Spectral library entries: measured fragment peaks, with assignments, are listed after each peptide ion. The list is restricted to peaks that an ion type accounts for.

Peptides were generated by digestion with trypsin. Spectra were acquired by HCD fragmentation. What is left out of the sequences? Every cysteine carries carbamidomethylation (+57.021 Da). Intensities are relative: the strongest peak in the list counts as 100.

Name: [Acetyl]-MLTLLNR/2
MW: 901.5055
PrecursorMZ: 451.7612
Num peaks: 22
74.061 2 imm T
86.097 100 imm L/I
104.053 11 imm M
146.064 14 a_1
158.093 1 y_1-NH3
174.059 7 b_1
175.119 9 y_1
187.144 10 internal LT-CO
197.129 6 internal LT-H2O
215.139 8 internal LT
272.135 5 y_2-NH3
287.143 6 b_2
289.163 5 y_2
370.180 7 b_3-H2O
385.221 3 y_3-NH3
388.193 2 b_3
402.246 19 y_3
498.305 2 y_4-NH3
515.330 19 y_4
616.378 28 y_5
711.451 3 y_6-H2O
729.463 9 y_6
ID confidence: 0.99

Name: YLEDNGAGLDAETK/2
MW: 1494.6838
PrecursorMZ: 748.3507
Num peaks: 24
129.103 14 y_1-H2O
130.086 6 y_1-NH3
136.076 100 imm Y
147.113 13 y_1
215.139 7 internal LE-CO
229.119 3 internal LD
243.134 5 internal LE
248.161 17 y_2
249.160 81 a_2
277.155 26 b_2
286.140 7 internal GLD
357.178 6 internal AGLD
359.191 5 y_3-H2O
377.204 4 y_3
448.241 16 y_4
563.267 14 y_5
676.351 4 y_6
733.373 27 y_7
804.417 8 y_8
861.432 18 y_9
975.478 12 y_10
1090.506 12 y_11
1201.523 7 y_12-H2O
1219.542 22 y_12
ID confidence: 0.99

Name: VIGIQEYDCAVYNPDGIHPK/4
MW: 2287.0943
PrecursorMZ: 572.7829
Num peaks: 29
171.113 20 internal IG
185.165 52 a_2
204.080 13 internal CA-CO
213.160 30 b_2
232.075 17 internal CA
244.166 32 y_2
258.109 17 internal QE
270.182 35 b_3
276.065 14 internal DC
278.114 23 internal YN
279.095 10 internal YD
299.172 17 internal GIQ
308.172 13 internal GIH
331.144 22 internal CAV
347.103 24 internal DCA
355.270 18 a_4
381.225 27 y_3
382.209 32 y_7++
383.265 9 b_4
428.215 10 internal GIQE
446.171 10 internal DCAV
520.251 32 internal PDGIH
551.332 43 y_5
640.369 18 b_6
666.360 20 y_6
745.404 9 y_7-H2O
763.411 100 y_7
877.452 34 y_8
1040.518 36 y_9
ID confidence: 0.99